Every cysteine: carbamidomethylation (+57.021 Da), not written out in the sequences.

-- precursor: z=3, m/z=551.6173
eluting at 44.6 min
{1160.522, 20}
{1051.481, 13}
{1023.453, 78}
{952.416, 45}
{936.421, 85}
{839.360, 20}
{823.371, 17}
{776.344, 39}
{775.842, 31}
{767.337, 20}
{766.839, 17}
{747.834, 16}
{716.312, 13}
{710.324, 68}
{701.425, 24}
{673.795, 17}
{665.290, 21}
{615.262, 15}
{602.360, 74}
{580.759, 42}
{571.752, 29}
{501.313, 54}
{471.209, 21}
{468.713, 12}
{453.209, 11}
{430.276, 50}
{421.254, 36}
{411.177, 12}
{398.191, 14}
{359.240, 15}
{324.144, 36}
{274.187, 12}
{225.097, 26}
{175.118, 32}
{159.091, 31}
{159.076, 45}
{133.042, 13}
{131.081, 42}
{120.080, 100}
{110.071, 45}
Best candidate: LDSHPCLEVTAAALR - firm, 99%
Formula: C70H117N21O23S
Share of listed intensity explained: 30%
Cleavages seen: 8 of 14
Protein's organism: Homo sapiens
Precursor neutral mass: 1651.830 Da
Annotation:
mz,ion
110.071,immonium H
133.042,immonium C(cam)
175.118,y1
359.240,y3
430.276,y4
453.209,b4
501.313,y5
602.360,y6
701.425,y7
823.371,b7
952.416,b8
1051.481,b9

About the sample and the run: Derived from Homo sapiens. Experimental condition: material: colon biopsy tissue; clinical group: severe ulcerative colitis; treatment: none (no infliximab history). Digestion protease: trypsin. Recorded with HCD fragmentation (instrument: Orbitrap Exploris 480).